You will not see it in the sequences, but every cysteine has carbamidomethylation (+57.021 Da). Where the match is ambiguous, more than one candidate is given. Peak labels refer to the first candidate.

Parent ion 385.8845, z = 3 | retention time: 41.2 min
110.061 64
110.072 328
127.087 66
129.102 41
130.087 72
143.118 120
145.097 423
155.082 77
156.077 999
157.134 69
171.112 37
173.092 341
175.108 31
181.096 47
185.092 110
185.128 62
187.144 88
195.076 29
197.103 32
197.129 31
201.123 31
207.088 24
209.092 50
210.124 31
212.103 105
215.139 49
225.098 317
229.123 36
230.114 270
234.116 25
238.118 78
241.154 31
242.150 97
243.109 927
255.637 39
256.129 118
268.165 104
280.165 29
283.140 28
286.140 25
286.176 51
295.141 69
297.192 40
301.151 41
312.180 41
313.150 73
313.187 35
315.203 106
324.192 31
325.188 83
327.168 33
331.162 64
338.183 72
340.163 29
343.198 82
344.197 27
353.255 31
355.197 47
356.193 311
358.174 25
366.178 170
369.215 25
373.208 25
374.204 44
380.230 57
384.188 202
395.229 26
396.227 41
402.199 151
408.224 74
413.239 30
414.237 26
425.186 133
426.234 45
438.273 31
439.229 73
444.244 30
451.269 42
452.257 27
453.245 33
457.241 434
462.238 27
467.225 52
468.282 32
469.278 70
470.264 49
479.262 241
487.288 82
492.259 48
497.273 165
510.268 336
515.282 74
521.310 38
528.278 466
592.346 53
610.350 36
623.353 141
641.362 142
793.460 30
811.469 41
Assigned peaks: imm H at 110.072, int GI-CO at 143.118, a2 at 145.097, b2-H2O at 155.082, y1 at 156.077, int LA-CO at 157.134, int GI at 171.112, b2 at 173.092, int LA at 185.128, int TL-CO at 187.144, int TL-H2O at 197.129, int LS at 201.123, int TAG-H2O at 212.103, int TL at 215.139, y2-H2O at 225.098, y4(2+) at 229.123, int TAG at 230.114, int AGI at 242.150, y2 at 243.109, y5-H2O(2+) at 255.637, b3-H2O at 256.129, int LAT-H2O at 268.165, int LAT at 286.176, y6-H2O(2+) at 312.180, b4-H2O at 327.168, int TTAG at 331.162, y3-H2O at 338.183, int TAGI at 343.198, y3 at 356.193, int ATLS at 373.208, a5 at 374.204, b5-H2O at 384.188, b5 at 402.199, y4-H2O at 439.229, y4 at 457.241, a6 at 487.288, b6-H2O at 497.273, y5-H2O at 510.268, b6 at 515.282, y5 at 528.278, b7-H2O at 610.350, y6-H2O at 623.353, y6 at 641.362, y8-H2O at 793.460, y8 at 811.469
Suggested sequence: ATTAGILATLSH (confident)
PTMs: none
Protein's organism: Homo sapiens
Order not fixed by the main ion series: A1-T2, T3-A4

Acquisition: The sample was obtained from Homo sapiens. The technique used to fragment the peptides was HCD.